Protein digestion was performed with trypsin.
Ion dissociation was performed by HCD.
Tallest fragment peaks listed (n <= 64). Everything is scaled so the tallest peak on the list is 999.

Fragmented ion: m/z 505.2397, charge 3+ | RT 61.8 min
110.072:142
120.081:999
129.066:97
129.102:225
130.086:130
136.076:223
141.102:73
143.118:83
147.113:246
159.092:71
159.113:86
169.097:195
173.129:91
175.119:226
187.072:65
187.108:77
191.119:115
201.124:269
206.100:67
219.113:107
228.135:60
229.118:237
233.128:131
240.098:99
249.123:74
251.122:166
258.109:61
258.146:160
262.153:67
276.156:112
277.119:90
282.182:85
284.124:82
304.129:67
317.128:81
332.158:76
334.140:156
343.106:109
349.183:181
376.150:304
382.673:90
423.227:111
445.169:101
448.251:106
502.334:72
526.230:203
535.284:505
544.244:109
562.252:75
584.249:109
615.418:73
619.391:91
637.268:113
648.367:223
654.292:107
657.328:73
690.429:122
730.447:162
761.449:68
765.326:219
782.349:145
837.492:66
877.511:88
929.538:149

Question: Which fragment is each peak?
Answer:
mz,ion
147.113,y1 +K
276.156,y2 +E
423.227,y3 +F
526.230,y4 +C
654.292,y5 +Q
782.349,y6 +Q
229.118,b2 +VE
562.252,b5 +FAD
129.102,y1-H2O
130.086,y1-NH3
258.146,y2-H2O
637.268,y5-NH3
765.326,y6-NH3
382.673,y6-H2O^2
544.244,b5-H2O
201.124,a2
258.109,ADA internal
334.140,FAD internal
120.081,immonium F

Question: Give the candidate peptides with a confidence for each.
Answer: VEFADAVQQCFEK 0.99

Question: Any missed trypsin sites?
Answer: No missed sites.